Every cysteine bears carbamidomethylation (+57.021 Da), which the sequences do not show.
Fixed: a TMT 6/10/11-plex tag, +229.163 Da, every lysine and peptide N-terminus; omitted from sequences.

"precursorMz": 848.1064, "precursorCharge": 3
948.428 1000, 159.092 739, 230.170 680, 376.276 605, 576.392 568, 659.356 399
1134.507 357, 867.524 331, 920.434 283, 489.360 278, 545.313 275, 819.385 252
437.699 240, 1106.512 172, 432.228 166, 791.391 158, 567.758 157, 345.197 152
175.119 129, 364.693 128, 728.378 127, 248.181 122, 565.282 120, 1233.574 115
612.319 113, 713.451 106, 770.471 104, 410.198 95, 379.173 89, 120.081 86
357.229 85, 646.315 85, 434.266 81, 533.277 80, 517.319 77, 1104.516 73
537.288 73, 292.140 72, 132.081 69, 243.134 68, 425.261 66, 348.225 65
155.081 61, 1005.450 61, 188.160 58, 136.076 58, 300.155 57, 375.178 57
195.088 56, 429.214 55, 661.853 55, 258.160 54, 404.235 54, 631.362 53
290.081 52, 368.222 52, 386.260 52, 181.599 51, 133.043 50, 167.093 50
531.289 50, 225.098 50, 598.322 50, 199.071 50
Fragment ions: y1 +K = 376.28, y2 +I = 489.36, y3 +S = 576.39, y4 +H = 713.45, y4++ = 357.23, y5 +G = 770.47, y6 +P = 867.52, y6++ = 434.27, b1 +D = 345.20, b2 +S = 432.23, b3 +L = 545.31, b4 +N = 659.36, b5 +C = 819.39, b6 +E = 948.43, b7 +W = 1134.51, b8 +V = 1233.57, y4-H2O++ = 348.23, y6-H2O++ = 425.26, a2 = 404.24, a3 = 517.32, a4 = 631.36, a5 = 791.39, a6 = 920.43, a7 = 1106.51, PG internal = 155.08, GH-CO internal = 167.09, GH internal = 195.09, HS internal = 225.10, IE internal = 243.13, CE internal = 290.08, PGH internal = 292.14, PGHS internal = 379.17, immonium C(cam) = 133.04, immonium W = 159.09, cleaved tag = 230.17
Interpretation: DSLNCEWVIEAEPGHSIK [near certain]
Formula: C106[13C]8H178N26[15N]2O35S | Monoisotopic mass: 2541.2939 Da | Precursor error: +1.4 ppm | Backbone bonds with an ion: 14 of 17 | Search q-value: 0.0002 | Order not fixed by the main ion series: I9-E12

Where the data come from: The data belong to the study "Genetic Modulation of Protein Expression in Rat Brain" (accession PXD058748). The material is from Rattus norvegicus. Protease used: trypsin. Tandem mass spectra were obtained on Orbitrap Fusion by means of HCD fragmentation.